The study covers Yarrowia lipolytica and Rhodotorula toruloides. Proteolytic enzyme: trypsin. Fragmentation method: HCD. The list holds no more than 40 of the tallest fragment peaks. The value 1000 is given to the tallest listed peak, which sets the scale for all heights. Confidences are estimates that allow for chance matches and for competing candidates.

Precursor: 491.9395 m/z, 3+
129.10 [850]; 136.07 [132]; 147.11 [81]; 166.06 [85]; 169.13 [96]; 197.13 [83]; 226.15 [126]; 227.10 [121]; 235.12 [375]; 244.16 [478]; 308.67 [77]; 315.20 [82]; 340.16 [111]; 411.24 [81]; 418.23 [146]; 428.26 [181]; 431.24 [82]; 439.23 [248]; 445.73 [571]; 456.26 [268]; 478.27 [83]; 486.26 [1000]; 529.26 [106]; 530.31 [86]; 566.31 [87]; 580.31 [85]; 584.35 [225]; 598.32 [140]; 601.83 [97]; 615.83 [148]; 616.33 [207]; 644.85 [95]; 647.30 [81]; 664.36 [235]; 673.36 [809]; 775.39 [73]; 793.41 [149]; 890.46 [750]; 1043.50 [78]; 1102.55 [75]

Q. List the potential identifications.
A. KGGNVKPESVYAPK
Assignment confidence: 0.99

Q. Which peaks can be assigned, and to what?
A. y1 at 147.11, y2 at 244.16, y3 at 315.20, y4 at 478.27, y6 at 664.36, y7 at 793.41, y8 at 890.46, y8++ at 445.73, y11++ at 616.33, y12++ at 644.85, y13++ at 673.36, b5 at 456.26, b6 at 584.35, b11++ at 580.31, b12++ at 615.83, y1-H2O at 129.10, y2-H2O at 226.15, y7-H2O at 775.39, b4-NH3 at 340.16, b5-NH3 at 439.23, a5 at 428.26, precursor-NH3+++ at 486.26, int PE at 227.10, int PESVYA at 647.30, immonium Y at 136.07

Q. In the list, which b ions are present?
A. b5, b6, b11 and b12.

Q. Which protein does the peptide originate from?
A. Argininosuccinate synthase (RHTO0S_04e10814g, A0A061AQK2, Rhodotorula toruloides), residues 426 to 439; the same sequence is also encoded elsewhere (other genes: 2).